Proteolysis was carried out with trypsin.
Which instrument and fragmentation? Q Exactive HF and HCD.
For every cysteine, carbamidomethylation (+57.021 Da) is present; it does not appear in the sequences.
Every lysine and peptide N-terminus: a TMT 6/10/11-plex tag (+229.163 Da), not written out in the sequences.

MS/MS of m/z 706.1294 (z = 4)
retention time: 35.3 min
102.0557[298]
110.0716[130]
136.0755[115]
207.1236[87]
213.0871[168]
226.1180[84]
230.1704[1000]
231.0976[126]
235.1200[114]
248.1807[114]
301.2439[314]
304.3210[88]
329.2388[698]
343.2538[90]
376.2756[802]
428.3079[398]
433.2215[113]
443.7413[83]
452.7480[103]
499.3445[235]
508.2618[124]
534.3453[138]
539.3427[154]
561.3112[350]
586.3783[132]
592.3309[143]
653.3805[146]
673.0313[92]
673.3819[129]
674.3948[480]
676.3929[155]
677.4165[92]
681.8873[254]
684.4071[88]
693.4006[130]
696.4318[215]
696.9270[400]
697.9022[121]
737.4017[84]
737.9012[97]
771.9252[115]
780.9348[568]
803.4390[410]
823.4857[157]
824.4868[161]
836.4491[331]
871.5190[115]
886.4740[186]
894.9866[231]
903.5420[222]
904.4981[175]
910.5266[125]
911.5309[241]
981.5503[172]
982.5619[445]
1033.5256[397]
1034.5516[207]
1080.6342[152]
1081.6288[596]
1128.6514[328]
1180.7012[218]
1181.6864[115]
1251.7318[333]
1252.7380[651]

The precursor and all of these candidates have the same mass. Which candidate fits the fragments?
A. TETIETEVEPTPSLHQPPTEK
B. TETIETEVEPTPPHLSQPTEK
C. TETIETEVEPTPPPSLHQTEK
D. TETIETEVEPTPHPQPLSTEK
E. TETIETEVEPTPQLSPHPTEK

Candidate D.

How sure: confident
Marked peaks: E immonium at 102.0557 | H immonium at 110.0716 | whole tag at 230.1704 | y1 at 376.2756 | PTPH internal at 433.2215 | b3 at 561.3112 | y10-NH3²⁺ at 673.3819 | b4 at 674.3948 | y10²⁺ at 681.8873 | y4 at 693.4006 | y12-H2O²⁺ at 771.9252 | y12²⁺ at 780.9348 | b5 at 803.4390 | y13-H2O²⁺ at 836.4491 | b6-H2O at 886.4740 | y14²⁺ at 894.9866 | y6 at 903.5420 | b6 at 904.4981 | b7 at 1033.5256 | y8 at 1128.6514
Likely also present: VVASGLNYK (2+), giving b2 at 428.3079 | b3 at 499.3445 | y2 at 539.3427 | b4 at 586.3783 | y3 at 653.3805 | y5 at 823.4857 | y6 at 910.5266 | y8 at 1080.6342